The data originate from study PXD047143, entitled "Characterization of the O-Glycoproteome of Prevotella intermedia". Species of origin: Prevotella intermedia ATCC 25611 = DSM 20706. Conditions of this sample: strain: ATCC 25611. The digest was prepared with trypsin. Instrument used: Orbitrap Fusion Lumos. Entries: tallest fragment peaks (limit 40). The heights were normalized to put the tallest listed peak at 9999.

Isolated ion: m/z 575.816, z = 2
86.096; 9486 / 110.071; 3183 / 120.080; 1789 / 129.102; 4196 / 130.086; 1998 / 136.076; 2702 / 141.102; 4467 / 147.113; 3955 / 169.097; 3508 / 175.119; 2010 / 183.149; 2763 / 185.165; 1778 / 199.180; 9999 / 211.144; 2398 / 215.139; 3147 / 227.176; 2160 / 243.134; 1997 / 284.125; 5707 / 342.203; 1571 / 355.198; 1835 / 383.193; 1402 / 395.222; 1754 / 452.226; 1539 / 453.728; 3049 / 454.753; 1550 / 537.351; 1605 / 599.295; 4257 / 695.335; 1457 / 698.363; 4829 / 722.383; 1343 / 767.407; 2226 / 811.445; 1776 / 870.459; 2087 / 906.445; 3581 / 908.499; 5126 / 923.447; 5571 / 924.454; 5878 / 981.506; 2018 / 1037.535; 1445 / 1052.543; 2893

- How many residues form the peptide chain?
  The peptide has 9 residues.

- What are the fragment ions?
  86.096: L/I immonium | 120.080: F immonium | 136.076: Y immonium | 175.119: y1+ | 215.139: a2+ | 243.134: b2+ | 452.226: y3+ | 454.753: y7++ | 599.295: y4+ | 698.363: y5+ | 811.445: y6+ | 908.499: y7+ | 1037.535: y8+

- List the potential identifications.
  - IEPLVFYNR (near certain)

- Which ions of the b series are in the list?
  b2.

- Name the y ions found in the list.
  y1, y3, y4, y5, y6, y7 and y8.